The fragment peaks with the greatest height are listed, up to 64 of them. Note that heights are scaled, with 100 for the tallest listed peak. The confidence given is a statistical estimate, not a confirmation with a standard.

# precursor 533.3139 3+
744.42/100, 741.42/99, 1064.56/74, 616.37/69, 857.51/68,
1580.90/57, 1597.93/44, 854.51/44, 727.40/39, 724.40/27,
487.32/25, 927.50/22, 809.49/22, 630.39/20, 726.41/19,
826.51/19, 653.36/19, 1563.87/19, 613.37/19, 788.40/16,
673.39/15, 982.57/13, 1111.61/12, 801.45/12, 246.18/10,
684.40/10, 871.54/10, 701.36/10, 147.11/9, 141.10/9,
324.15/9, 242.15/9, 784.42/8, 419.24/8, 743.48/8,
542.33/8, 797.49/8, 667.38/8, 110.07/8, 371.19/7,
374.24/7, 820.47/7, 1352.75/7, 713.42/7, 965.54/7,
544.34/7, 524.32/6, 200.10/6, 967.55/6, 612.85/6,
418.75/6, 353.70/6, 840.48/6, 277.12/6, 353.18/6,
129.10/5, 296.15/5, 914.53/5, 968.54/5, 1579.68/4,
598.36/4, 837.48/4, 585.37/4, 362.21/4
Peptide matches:
  [Carbamidomethyl]-KKVEAQLQELQVK | very weak, 30%
  KK[Carbamidomethyl]VEAQLQELQVK | very weak, 20%
  K[Carbamidomethyl]KVEAQLQELQVK | very weak, 10%
  KKVE[Carbamidomethyl]AQLQELQVK | very weak, 10%
Measured neutral mass: 1596.920 Da
Peaks accounted for, taking the likeliest candidate:
744.42/100 y6, 741.42/99 b6, 1064.56/74 ?, 616.37/69 y5, 857.51/68 y7,
1580.90/57 ?, 1597.93/44 prec, 854.51/44 b7, 727.40/39 y6-NH3, 724.40/27 b6-NH3,
487.32/25 y4, 927.50/22 ?, 809.49/22 ?, 630.39/20 ?, 726.41/19 b12++,
826.51/19 a7, 653.36/19 ?, 1563.87/19 ?, 613.37/19 b5, 788.40/16 ?,
673.39/15 ?, 982.57/13 b8, 1111.61/12 b9, 801.45/12 ?, 246.18/10 y2,
684.40/10 ?, 871.54/10 ?, 701.36/10 ?, 147.11/9 y1, 141.10/9 ?,
324.15/9 ?, 242.15/9 int. QL, 784.42/8 ?, 419.24/8 b7-NH3++, 743.48/8 ?,
542.33/8 b4, 797.49/8 ?, 667.38/8 ?, 110.07/8 ?, 371.19/7 int. LQE,
374.24/7 y3, 820.47/7 ?, 1352.75/7 b11, 713.42/7 ?, 965.54/7 b8-NH3,
544.34/7 ?, 524.32/6 b4-H2O, 200.10/6 int. AQ, 967.55/6 y8-H2O, 612.85/6 b10++,
418.75/6 b7-H2O++, 353.70/6 ?, 840.48/6 y7-NH3, 277.12/6 ?, 353.18/6 int. LQE-H2O,
129.10/5 y1-H2O, 296.15/5 ?, 914.53/5 ?, 968.54/5 y8-NH3, 1579.68/4 ?,
598.36/4 y5-H2O, 837.48/4 b7-NH3, 585.37/4 a5, 362.21/4 b6-H2O++

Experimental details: The sample derives from Mus musculus. The digestion used trypsin. Instrument used: Orbitrap Fusion Lumos. Note that fragments of known charge are reported as if singly charged.